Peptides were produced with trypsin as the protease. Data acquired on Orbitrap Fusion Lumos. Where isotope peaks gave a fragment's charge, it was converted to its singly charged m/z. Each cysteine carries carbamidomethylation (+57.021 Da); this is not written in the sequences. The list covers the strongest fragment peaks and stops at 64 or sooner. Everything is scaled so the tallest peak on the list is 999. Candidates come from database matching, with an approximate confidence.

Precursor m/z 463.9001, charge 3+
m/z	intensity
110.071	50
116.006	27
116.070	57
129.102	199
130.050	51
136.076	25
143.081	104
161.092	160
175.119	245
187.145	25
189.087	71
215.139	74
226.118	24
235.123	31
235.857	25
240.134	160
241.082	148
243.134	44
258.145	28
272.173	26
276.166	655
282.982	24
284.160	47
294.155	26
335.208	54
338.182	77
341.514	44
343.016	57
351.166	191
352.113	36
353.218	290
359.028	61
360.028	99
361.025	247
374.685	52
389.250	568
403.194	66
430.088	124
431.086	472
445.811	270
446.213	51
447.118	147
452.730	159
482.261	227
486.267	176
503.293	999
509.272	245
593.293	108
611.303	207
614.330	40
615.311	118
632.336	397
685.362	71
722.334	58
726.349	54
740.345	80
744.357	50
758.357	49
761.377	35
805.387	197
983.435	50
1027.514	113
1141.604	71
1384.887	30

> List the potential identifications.
EKLEEEENLTR
Est. probability: 0.99

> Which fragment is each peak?
- 175.119: y1
- 187.145: internal-LT-CO
- 215.139: internal-LT
- 240.134: b2-H2O
- 243.134: internal-LE
- 258.145: b2
- 276.166: y2
- 353.218: b3-H2O
- 389.250: y3
- 482.261: b4-H2O
- 486.267: y4-NH3
- 503.293: y4
- 611.303: b5-H2O
- 614.330: y5-H2O
- 615.311: y5-NH3
- 632.336: y5
- 740.345: b6-H2O
- 744.357: y6-NH3
- 758.357: b6
- 761.377: y6
- 983.435: b8-H2O

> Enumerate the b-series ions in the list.
b2 and b6.

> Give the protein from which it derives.
Leucine zipper protein 1 (LUZP1, Q86V48), residues 94 to 104.

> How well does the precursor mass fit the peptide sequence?
Expected m/z 463.9001; deviation +0.1 ppm.